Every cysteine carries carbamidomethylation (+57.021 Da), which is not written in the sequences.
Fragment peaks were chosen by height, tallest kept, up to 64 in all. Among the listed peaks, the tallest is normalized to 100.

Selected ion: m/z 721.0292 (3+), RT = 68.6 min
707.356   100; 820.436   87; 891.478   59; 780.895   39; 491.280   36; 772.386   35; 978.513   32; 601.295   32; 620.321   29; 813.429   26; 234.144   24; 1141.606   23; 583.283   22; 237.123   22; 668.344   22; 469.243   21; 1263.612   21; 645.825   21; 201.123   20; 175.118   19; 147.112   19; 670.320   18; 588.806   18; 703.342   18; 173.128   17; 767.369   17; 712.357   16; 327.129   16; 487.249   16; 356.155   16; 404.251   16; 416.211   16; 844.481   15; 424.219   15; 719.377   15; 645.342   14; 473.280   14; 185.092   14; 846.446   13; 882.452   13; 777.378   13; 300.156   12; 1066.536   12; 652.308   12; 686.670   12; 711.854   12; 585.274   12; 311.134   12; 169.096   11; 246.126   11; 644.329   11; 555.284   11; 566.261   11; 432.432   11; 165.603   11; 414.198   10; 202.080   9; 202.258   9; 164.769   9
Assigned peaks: y1 at 147.112; y2 at 234.144; y4 at 404.251; y5 at 491.280; y6 at 620.321; y7 at 707.356; y8 at 820.436; y9 at 891.478; y10 at 978.513; y13 at 1263.612; y16++ at 780.895; b2 at 201.123; b4 at 416.211; b5 at 487.249; b6 at 601.295; y3-NH3++ at 165.603; y16-NH3++ at 772.386; b5-H2O at 469.243; b6-H2O at 583.283; b8-H2O at 767.369; a2 at 173.128; int(PS) at 185.092; int(SN) at 202.080
Call: LSNTANPSLGNNSALSESGLSK
Match probability: 99%
Modifications: none
Elemental formula: C88H149N27O36
Monoisotopic mass: 2160.0659 Da
Mass error: -0.0 ppm
Cleavages seen: 14 of 21
Residues the ladder does not order: L1-S2, N3-T4, P7-L9, G10-N12, G19-L20

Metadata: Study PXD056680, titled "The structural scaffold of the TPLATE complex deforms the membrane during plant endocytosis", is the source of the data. The sample originates from Arabidopsis thaliana. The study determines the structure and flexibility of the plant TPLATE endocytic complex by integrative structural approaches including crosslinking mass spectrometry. Proteins were subjected to digestion with trypsin.